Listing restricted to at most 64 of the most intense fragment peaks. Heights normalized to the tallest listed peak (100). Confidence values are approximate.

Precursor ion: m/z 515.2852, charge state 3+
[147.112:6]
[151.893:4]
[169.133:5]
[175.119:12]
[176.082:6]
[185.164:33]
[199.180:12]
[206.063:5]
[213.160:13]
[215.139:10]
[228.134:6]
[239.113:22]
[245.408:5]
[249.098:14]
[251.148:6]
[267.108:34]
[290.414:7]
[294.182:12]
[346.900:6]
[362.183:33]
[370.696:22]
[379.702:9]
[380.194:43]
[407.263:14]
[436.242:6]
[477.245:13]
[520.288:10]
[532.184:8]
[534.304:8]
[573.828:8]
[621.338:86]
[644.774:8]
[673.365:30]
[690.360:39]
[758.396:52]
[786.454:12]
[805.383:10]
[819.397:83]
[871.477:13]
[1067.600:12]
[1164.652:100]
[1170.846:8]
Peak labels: 175.119 [y(1) +R] | 520.288 [y(4) +TML] | 621.338 [y(5) +T] | 758.396 [y(6) +H] | 379.702 [y(6)++] | 871.477 [y(7) +L] | 436.242 [y(7)++] | 1067.600 [y(9) +PV] | 534.304 [y(9)++] | 1164.652 [y(10) +P] | 267.108 [b(2) +HE] | 380.194 [b(3) +L] | 477.245 [b(4) +P] | 673.365 [b(6) +PV] | 786.454 [b(7) +L] | 370.696 [y(6)-H2O++] | 573.828 [y(10)-H2O++] | 249.098 [b(2)-H2O] | 362.183 [b(3)-H2O] | 239.113 [a(2)] | 185.164 [internal-VL-CO] | 213.160 [internal-VL] | 251.148 [internal-LH] | 294.182 [internal-PPV] | 407.263 [internal-LPPV]
Peptide call: HELPPVLHTTMLR
Assignment confidence: 99%
Mods: none | Calculated monoisotopic mass: 1542.8341 Da | Precursor mass error: -0.2 ppm | Intensity explained: 73% | Cleavages seen: 8 of 12 | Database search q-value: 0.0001 | Protein match: Serine/threonine-protein kinase/endoribonuclease IRE2 (ERN2, Q76MJ5) | Protein positions: 363-375 | Species: Homo sapiens | Stretches of unproven order: H1-E2, P5-V6, T10-L12

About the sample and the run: The origin of the sample is Homo sapiens. Recorded for this sample: strain: LS174T; material: colon epithelial cell line. The peptides come from proteins digested with trypsin. Spectrometer: Q Exactive. Where isotope peaks gave a fragment's charge, it was converted to its singly charged m/z.